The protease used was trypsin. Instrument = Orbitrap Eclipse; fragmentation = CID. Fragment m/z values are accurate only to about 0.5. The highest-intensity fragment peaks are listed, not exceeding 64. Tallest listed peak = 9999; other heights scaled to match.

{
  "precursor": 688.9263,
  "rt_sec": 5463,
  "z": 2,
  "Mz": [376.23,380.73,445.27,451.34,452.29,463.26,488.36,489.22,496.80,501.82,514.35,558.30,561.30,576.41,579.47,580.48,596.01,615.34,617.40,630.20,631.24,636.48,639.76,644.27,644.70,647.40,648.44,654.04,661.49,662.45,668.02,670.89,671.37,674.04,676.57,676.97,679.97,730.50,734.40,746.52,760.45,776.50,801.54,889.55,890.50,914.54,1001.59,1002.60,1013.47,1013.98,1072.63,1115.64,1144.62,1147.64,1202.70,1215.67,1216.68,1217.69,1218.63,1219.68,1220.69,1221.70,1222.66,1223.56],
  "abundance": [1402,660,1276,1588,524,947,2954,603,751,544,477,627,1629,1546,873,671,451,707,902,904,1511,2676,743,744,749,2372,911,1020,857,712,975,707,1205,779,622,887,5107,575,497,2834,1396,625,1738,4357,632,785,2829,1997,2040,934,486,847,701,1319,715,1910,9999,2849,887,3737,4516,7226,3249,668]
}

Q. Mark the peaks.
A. y4 488.36; y5 +E 617.40; y6 +I 730.50; y7 +A 801.54; y8 +I 914.54; y9 +S 1001.59; b1 +[+304.2071]-A 376.23; b2 +S 463.26; b3 +I 576.41; b4 +A 647.40; b5 +I 760.45; b6 +E 889.55; b8 +LL 1115.64; b9 +S 1202.70; b2-H2O 445.27; b3-H2O 558.30; p-H2O++ 679.97; y4 iso1 489.22; b4 iso1 648.44; b6 iso1 890.50

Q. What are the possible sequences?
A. [+304.2071]-ASIAIELLSR (very strong)

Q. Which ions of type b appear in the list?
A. b1, b2, b3, b4, b5, b6, b8 and b9.